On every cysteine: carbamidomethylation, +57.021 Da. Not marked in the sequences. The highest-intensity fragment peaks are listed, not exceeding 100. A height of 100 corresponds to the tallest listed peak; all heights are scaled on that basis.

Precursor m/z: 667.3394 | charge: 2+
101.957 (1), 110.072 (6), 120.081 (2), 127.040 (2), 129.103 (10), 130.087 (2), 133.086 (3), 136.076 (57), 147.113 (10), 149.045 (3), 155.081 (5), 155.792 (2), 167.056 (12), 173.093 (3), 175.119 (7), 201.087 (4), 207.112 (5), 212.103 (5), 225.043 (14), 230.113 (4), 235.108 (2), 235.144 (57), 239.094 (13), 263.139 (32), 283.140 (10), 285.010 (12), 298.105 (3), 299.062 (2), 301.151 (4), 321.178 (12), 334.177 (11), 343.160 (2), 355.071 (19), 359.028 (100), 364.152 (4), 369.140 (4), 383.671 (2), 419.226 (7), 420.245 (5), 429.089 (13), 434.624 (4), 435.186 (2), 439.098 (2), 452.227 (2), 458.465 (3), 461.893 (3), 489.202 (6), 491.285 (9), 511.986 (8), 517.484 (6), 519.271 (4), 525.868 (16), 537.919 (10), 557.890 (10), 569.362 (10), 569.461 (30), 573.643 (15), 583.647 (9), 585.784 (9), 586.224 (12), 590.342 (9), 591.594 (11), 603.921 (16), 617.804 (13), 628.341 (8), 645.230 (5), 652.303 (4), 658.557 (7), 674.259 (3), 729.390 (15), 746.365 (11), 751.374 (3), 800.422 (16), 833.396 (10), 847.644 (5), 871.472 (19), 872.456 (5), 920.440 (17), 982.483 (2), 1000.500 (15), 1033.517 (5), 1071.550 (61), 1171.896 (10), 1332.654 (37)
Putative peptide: VYAEAATHAVSSK, confident
PTMs: none
Molecular formula: C58H92N16O20
Calculated mass: 1332.6674 Da
Error: -2.3 ppm
Cleavages seen: 11 of 12
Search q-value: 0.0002
Taxon: Trypanosoma brucei
Observed mass: 1332.664 Da
Residues the ladder does not order: none
Peak annotations: {"1071.550": "y11", "136.076": "imm Y", "235.144": "a2", "263.139": "b2", "871.472": "y9", "800.422": "y8", "729.390": "y7", "1000.500": "y10", "617.804": "y12(2+)", "321.178": "y3", "334.177": "b3", "147.113": "y1", "129.103": "y1-H2O", "491.285": "y5", "628.341": "y6", "110.072": "imm H", "420.245": "y4", "364.152": "int(YAE)", "130.087": "y1-NH3", "982.483": "y10-H2O", "435.186": "int(YAEA)", "343.160": "int(AEAA)"}

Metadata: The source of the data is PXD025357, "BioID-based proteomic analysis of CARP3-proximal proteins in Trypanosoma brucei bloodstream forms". The sample material stems from Trypanosoma brucei. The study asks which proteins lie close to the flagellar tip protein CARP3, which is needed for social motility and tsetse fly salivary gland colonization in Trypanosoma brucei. The sample: material: cells; time: bloodstream form. The digesting enzyme was trypsin. The mass spectrometer was Q Exactive. The software merged each recognised isotope cluster into one peak at charge 1.